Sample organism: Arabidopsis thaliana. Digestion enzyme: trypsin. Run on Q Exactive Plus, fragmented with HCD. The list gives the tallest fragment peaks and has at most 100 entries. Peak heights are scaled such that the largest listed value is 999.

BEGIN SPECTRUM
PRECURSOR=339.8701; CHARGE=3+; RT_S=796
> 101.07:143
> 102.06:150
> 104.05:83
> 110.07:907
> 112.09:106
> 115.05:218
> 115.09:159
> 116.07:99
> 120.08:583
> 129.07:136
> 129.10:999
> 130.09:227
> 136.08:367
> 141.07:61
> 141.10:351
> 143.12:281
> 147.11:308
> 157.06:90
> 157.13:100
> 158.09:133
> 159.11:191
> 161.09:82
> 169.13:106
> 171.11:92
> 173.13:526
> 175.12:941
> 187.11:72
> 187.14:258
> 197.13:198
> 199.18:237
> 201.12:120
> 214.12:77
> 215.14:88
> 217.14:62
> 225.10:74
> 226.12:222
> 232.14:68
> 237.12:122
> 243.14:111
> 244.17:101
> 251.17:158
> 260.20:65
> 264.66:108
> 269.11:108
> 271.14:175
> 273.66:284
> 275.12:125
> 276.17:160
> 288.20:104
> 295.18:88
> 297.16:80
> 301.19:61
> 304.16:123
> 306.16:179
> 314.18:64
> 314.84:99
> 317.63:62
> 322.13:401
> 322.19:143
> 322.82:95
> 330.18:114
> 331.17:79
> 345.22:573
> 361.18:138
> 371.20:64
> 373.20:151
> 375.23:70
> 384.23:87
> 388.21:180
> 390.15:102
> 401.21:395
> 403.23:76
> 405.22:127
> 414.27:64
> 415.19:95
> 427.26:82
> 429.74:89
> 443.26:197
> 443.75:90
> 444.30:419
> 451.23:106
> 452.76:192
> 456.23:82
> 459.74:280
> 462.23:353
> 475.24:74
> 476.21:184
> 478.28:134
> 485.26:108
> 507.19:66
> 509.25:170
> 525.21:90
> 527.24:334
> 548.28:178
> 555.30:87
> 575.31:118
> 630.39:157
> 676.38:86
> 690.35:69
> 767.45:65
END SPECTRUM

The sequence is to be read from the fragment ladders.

The neutral mass is 1016.588 Da for the 3+ precursor at m/z 339.8701.

From the C-terminus, the y series, with water plus one proton (19.018) as its origin:
y1 175.12: +156.10 = R
y2 288.20: +113.08 = L/I
y3 345.22: +57.02 = G
y4 444.30: +99.08 = V
y? 630.39: +186.09 = possibly W, or S + V (order not shown)
y? 767.45: +137.06 = H
What is left from the last y ion to MH+: 250.15 = possibly H + L/I (order not shown)

b-ion series, N-terminus onward, starting at 1.007 (a proton):
b? 388.21: +387.20 = a gap that this step does not resolve
b? 475.24: +87.03 = S

From b 475.24, y 444.30 and the neutral mass: 99.06 = V

These singly charged ions give only part of the sequence: <250.15>HSVVGLR. L is written for L/I.

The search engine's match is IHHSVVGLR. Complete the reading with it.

The gap of 250.15 is IH, calculated 250.143.
Total: 1016.588 Da calculated, 1016.588 Da from the precursor.

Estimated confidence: 99%
Ion assignments:
m/z 110.07: imm. H
m/z 112.09: imm. R-NH3
m/z 158.09: y1-NH3
m/z 175.12: y1
m/z 288.20: y2
m/z 345.22: y3
m/z 375.23: y7-H2O++
m/z 384.23: y7++
m/z 388.21: b3
m/z 427.26: y4-NH3
m/z 443.75: y8-H2O++
m/z 444.30: y4
m/z 452.76: y8++
m/z 475.24: b4
m/z 630.39: y6
m/z 767.45: y7